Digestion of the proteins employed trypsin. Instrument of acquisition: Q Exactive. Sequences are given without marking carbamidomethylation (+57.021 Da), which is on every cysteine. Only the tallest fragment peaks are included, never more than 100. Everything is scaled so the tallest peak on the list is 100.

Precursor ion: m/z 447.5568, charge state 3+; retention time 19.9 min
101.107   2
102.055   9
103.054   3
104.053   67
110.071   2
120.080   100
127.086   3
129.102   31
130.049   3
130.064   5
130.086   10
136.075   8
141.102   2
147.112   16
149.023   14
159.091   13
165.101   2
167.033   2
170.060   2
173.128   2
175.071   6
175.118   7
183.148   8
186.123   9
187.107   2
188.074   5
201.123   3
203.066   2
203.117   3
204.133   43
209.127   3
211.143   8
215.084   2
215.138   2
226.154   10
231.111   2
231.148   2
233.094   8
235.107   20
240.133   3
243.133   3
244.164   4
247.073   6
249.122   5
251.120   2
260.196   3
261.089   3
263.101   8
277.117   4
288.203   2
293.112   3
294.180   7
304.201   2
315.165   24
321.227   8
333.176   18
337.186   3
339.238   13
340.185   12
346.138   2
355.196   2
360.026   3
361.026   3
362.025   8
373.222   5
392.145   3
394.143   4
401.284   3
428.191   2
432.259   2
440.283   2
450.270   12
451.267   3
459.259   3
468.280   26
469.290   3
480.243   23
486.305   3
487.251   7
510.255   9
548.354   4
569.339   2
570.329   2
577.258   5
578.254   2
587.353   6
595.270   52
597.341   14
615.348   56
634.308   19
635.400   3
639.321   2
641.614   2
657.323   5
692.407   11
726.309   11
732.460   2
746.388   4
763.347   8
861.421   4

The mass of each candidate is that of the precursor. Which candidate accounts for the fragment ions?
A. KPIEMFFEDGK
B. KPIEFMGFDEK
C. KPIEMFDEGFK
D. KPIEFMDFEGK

D (KPIEFMDFEGK).

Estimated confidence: 99%
Explained peaks:
101.107  a1
102.055  imm(E)
104.053  imm(M)
120.080  imm(F)
129.102  y1-H2O
130.086  y1-NH3
147.112  y1
183.148  internal PI-CO
186.123  y2-H2O
187.107  y2-NH3
204.133  y2
209.127  b2-NH3
211.143  internal PI
215.138  internal IE-CO
226.154  b2
235.107  internal DF-CO
243.133  internal IE
247.073  internal MD
249.122  internal EF-CO
263.101  internal DF
277.117  internal EF
315.165  y3-H2O
321.227  b3-H2O
333.176  y3
339.238  b3
340.185  internal PIE
392.145  internal DFE
394.143  internal FMD
428.191  y7-H2O^2
440.283  a4
450.270  b4-H2O
468.280  b4
480.243  y4
487.251  internal PIEF
577.258  y5-H2O
587.353  a5
595.270  y5
597.341  b5-H2O
615.348  b5
726.309  y6
746.388  b6
861.421  b7